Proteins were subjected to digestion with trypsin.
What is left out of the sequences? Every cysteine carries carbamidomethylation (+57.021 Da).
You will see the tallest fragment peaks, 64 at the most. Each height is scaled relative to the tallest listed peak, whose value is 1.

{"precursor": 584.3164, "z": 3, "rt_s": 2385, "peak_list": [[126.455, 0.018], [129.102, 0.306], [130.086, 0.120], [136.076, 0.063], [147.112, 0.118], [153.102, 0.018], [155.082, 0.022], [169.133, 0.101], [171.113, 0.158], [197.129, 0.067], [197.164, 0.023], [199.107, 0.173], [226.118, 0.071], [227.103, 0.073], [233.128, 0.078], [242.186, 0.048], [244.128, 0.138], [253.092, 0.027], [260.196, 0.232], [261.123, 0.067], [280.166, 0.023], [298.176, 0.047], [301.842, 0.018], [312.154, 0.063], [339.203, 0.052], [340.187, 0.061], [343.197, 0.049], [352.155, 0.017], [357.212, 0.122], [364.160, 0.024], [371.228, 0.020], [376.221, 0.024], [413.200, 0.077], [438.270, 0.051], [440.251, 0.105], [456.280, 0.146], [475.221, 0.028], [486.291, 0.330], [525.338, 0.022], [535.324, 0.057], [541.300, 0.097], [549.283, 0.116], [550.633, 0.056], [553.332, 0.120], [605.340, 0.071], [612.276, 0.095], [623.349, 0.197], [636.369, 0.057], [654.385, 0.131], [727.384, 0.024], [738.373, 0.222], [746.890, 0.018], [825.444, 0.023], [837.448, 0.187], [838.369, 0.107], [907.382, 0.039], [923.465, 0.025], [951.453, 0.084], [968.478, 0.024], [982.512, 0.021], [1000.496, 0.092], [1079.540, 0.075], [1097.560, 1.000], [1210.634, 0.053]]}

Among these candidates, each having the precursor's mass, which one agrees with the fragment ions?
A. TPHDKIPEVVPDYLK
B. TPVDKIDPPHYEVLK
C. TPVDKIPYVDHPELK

C
Match counts for b and y ions: 4 for A, 12 for B and 18 for C.

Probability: 0.99
Matched peaks:
ion	m/z
y1-H2O	129.10
y1-NH3	130.09
Imm-Y	136.08
y1	147.11
internal-PV-CO	169.13
a2	171.11
internal-PV	197.13
b2	199.11
internal-PE	227.10
internal-PY-CO	233.13
y2-H2O	242.19
internal-DK	244.13
internal-DH	253.09
y2	260.20
internal-PY	261.12
b3-H2O	280.17
b3	298.18
internal-PVD	312.15
internal-PEL	340.19
internal-VDK	343.20
internal-DKI	357.21
internal-HPE	364.16
y3-H2O	371.23
b7++	376.22
b4	413.20
internal-PVDK	440.25
internal-VDKI	456.28
y4	486.29
b5	541.30
y9++	549.28
y14+++	550.63
internal-PVDKI	553.33
y5-H2O	605.34
internal-PYVDH	612.28
y5	623.35
b6-H2O	636.37
b6	654.39
y12++	727.38
y6	738.37
y14++	825.44
y7	837.45
y8-H2O	982.51
y8	1000.50
y9-H2O	1079.54
y9	1097.56
y10	1210.63